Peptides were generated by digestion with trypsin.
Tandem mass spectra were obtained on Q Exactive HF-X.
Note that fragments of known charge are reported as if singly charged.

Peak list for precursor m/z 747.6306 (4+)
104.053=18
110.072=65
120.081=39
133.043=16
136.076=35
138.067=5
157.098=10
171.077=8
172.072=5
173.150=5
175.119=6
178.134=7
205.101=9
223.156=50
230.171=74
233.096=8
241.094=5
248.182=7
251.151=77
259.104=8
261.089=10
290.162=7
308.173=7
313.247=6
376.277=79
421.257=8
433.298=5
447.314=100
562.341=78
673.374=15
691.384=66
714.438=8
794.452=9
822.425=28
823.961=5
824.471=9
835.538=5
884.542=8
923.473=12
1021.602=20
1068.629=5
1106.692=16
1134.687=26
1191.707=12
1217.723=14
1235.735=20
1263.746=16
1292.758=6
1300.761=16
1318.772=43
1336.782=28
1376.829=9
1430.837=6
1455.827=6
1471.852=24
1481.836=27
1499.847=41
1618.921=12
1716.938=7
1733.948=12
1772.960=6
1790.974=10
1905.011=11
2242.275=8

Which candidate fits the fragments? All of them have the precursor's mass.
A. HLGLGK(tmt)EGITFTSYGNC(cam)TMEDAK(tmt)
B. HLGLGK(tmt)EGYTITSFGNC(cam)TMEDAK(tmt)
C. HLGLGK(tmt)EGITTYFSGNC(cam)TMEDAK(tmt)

Answer: C
Counting the matched b and y ions gives 16 for A, 15 for B and 19 for C.

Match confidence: 0.99
Peak annotations: [(104.053, "imm M"), (110.072, "imm H"), (120.081, "imm F"), (133.043, "imm C(cam)"), (136.076, "imm Y"), (172.072, "internal-GN"), (205.101, "internal-TM-CO"), (223.156, "a2"), (230.171, "intact tag"), (233.096, "internal-TM"), (241.094, "internal-SGN-H2O"), (251.151, "b2"), (259.104, "internal-SGN"), (261.089, "internal-ME"), (290.162, "b3-H2O"), (308.173, "b3"), (376.277, "y1"), (421.257, "b4"), (447.314, "y2"), (562.341, "y3"), (673.374, "y4-H2O"), (691.384, "y4"), (822.425, "y5"), (823.961, "b13^2"), (835.538, "b6"), (923.473, "y6"), (1021.602, "b8"), (1106.692, "a9"), (1134.687, "b9"), (1217.723, "b10-H2O"), (1235.735, "b10"), (1318.772, "b11-H2O"), (1336.782, "b11"), (1471.852, "a12"), (1481.836, "b12-H2O"), (1499.847, "b12"), (1733.948, "b14"), (1772.960, "b15-H2O"), (1790.974, "b15"), (1905.011, "b16")]